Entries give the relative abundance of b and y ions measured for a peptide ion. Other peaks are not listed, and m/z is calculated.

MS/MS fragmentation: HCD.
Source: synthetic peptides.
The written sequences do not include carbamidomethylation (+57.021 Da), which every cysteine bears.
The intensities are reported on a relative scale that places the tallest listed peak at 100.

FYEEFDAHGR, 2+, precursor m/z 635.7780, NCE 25
175.119: 2 <y1>;
232.140: 15 <y2>;
311.139: 45 <b2>;
351.670: 2 <y6^2>;
369.199: 13 <y3>;
416.191: 5 <y7^2>;
440.182: 18 <b3>;
440.236: 21 <y4>;
480.712: 33 <y8^2>;
555.263: 28 <y5>;
562.244: 38 <y9^2>;
569.224: 12 <b4>;
702.332: 46 <y6>;
716.293: 2 <b5>;
831.374: 49 <y7>;
902.357: 2 <b7>;
960.417: 100 <y8>;
1039.416: 5 <b8>;
1096.437: 2 <b9>;
1123.480: 10 <y9>

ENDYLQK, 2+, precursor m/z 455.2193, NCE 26
147.113: 79 <y1>;
244.093: 6 <b2>;
275.171: 62 <y2>;
276.163: 3 <y4^2>;
359.120: 5 <b3>;
388.255: 100 <y3>;
390.698: 6 <y6^2>;
551.319: 47 <y4>;
635.267: 4 <b5>;
666.346: 75 <y5>;
780.389: 17 <y6>

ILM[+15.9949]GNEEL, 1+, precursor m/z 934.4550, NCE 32
227.175: 100 <b2>;
374.211: 58 <b3>;
431.232: 23 <b4>;
545.275: 32 <b5>;
674.318: 57 <b6>;
708.287: 24 <y6>;
803.360: 24 <b7>;
821.371: 10 <y7>

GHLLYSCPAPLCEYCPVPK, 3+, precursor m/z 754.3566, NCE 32
147.113: 10 <y1>;
195.088: 19 <b2>;
244.166: 92 <y2>;
292.663: 1 <b5^2>;
308.172: 37 <b3>;
336.179: 9 <b6^2>;
343.234: 2 <y3>;
416.195: 9 <b7^2>;
421.256: 30 <b4>;
440.287: 28 <y4>;
464.721: 9 <b8^2>;
526.731: 5 <y8^2>;
548.766: 7 <b10^2>;
583.273: 5 <y9^2>;
584.319: 40 <b5>;
600.317: 21 <y5>;
631.799: 47 <y10^2>;
667.318: 2 <y11^2>;
671.351: 22 <b6>;
715.844: 3 <y12^2>;
763.381: 22 <y6>;
795.859: 1 <y13^2>;
831.382: 80 <b7>;
839.375: 2 <y14^2>;
892.423: 21 <y7>;
928.435: 4 <b8>;
999.472: 34 <b9>;
1052.454: 56 <y8>;
1165.538: 15 <y9>;
1209.609: 3 <b11>;
1262.591: 100 <y10>;
1333.628: 3 <y11>;
1430.681: 4 <y12>;
1498.682: 2 <b13>

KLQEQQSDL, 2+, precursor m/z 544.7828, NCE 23
132.102: 82 <y1>;
242.186: 21 <b2>;
247.129: 100 <y2>;
314.177: 8 <b5^2>;
334.161: 44 <y3>;
370.245: 67 <b3>;
378.206: 36 <b6^2>;
421.722: 25 <b7^2>;
462.219: 64 <y4>;
479.235: 69 <b8^2>;
499.287: 36 <b4>;
590.278: 14 <y5>;
627.346: 37 <b5>;
719.321: 12 <y6>;
755.405: 59 <b6>;
842.437: 52 <b7>;
847.379: 5 <y7>;
957.464: 95 <b8>

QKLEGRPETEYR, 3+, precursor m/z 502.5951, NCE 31
175.119: 8 <y1>;
338.182: 6 <y2>;
370.245: 2 <b3>;
397.688: 3 <y6^2>;
467.225: 2 <y3>;
475.738: 2 <y7^2>;
504.249: 46 <y8^2>;
568.273: 4 <y4>;
568.770: 45 <y9^2>;
625.312: 100 <y10^2>;
666.333: 1 <b11^2>;
689.360: 6 <y11^2>;
794.368: 9 <y6>